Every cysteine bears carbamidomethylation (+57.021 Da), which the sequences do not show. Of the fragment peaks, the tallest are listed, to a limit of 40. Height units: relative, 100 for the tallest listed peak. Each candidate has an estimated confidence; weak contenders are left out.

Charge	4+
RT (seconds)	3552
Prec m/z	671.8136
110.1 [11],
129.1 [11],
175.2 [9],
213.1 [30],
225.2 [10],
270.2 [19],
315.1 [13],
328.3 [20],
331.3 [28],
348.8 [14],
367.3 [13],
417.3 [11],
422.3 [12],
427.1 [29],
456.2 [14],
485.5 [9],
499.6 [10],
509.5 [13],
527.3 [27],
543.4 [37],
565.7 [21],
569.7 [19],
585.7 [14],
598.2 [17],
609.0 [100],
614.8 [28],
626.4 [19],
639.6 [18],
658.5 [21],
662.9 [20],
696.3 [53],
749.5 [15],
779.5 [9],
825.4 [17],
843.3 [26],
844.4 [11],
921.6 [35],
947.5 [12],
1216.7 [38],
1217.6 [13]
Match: HSTTPDGM(ox)PDDQAVPTAFEKPDVGR
Conf.: high
Alternative assignments: nothing close
Calculated monoisotopic mass: 2683.2184 Da
Error: +2.6 ppm
Matched intensity: 62%
Precursor neutral mass: 2683.225 Da
Order not fixed by the main ion series: H1-S2, P5-D6, P9-D11, Q12-A13, P15-A17, F18-K20, P21-D22, V23-G24
Fragment assignments: 609.0: y11++ or y17-H2O+++; 696.3: b7+; 1216.7: y11+; 543.4: y5+; 921.6: y17++; 427.1: b4+; 331.3: y3+; 614.8: y17+++; 843.3: b8+; 658.5: y12++; 639.6: b6+; 585.7: b11++; 348.8: b7++; 1217.6: y11+ iso1; 947.5: y8+; 422.3: b8++; 844.4: b8+ iso1; 110.1: immonium H; 225.2: b2+; 175.2: y1+

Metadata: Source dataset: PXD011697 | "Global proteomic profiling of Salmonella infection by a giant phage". Taxon: Salmonella phage SPN3US. Cells pelleted, boiled in SDS buffer, separated on 12% SDS-PAGE, each lane cut into six slices, reduced (TCEP), alkylated (iodoacetamide), trypsin digested in gel; HPLC-ESI-MS/MS on Orbitrap Fusion Lumos. Sample conditions: material: cells; medium: M9CA medium with glucose. Digestion enzyme: trypsin. Instrument of acquisition: Orbitrap Fusion Lumos. The fragment scans are low resolution (about ±0.5 m/z).